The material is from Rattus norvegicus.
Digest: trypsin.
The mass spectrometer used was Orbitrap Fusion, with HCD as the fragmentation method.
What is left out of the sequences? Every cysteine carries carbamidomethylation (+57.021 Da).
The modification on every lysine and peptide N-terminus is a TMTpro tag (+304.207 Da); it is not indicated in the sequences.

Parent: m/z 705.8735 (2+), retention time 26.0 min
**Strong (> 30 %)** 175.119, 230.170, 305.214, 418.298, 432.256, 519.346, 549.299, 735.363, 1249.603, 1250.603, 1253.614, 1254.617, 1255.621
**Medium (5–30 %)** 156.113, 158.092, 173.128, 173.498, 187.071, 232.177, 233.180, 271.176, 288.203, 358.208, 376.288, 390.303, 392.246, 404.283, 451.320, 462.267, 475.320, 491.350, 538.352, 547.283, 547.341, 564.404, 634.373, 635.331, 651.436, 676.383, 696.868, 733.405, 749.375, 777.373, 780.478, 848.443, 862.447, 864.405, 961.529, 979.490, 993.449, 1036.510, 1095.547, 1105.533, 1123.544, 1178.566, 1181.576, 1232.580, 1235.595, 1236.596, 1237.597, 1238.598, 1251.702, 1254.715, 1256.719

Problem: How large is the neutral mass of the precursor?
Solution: From (m/z − 1.00728) × 2 we get 1409.732 Da.

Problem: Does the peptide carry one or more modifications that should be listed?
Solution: None.

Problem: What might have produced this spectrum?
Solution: LEEGESSSLR, near certain

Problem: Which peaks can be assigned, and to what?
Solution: 175.119 -> y1 | 418.298 -> b1 | 519.346 -> a2 | 305.214 -> cleaved tag | 735.363 -> y7 | 549.299 -> y5 | 390.303 -> a1 | 864.405 -> y8 | 862.447 -> b5 | 547.341 -> b2 | 271.176 -> y2-17 | 993.449 -> y9 | 1105.533 -> b8-18 | 158.092 -> y1-17 | 288.203 -> y2 | 676.383 -> b3 | 696.868 -> p-18^2+ | 1123.544 -> b8 | 733.405 -> b4 | 462.267 -> y4 | 1036.510 -> b7 | 1095.547 -> a8 | 358.208 -> y3-17